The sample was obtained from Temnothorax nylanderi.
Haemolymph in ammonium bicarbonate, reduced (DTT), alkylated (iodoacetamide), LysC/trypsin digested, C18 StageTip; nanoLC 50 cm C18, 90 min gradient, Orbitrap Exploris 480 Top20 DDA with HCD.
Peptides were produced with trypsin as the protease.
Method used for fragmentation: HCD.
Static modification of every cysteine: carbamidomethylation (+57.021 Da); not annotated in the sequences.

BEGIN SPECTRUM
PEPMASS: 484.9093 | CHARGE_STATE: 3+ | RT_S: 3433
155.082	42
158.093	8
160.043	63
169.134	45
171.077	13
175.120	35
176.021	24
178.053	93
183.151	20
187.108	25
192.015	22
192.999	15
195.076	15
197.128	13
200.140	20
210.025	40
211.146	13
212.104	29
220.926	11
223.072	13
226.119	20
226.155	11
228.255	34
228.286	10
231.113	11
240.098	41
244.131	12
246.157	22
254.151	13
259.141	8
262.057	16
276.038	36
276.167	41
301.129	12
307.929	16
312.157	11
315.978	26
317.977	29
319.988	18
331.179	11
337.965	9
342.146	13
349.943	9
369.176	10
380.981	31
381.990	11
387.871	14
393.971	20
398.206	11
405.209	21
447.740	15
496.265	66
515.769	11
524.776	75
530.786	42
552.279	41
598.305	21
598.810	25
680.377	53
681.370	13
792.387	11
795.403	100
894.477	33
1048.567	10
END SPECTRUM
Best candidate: EQFGPVDKFETR
ID confidence: 99%
Modified residues: none; Elemental formula: C65H97N17O21; Theoretical neutral mass: 1451.7045 Da; Precursor error: +1.1 ppm; Bond coverage: 10 of 11
Assigned peaks:
158.09	y1-NH3
175.12	y1
240.10	b2-H2O
254.15	int. GPV
259.14	y2-NH3
276.17	y2
312.16	int. PVD
369.18	int. GPVD
398.21	y6²⁺
405.21	y3
447.74	y7²⁺
496.27	y8²⁺
515.77	y9-H2O²⁺
524.78	y9²⁺
552.28	y4
598.31	y10²⁺
598.81	y10²⁺ 13C
680.38	y5
795.40	y6
894.48	y7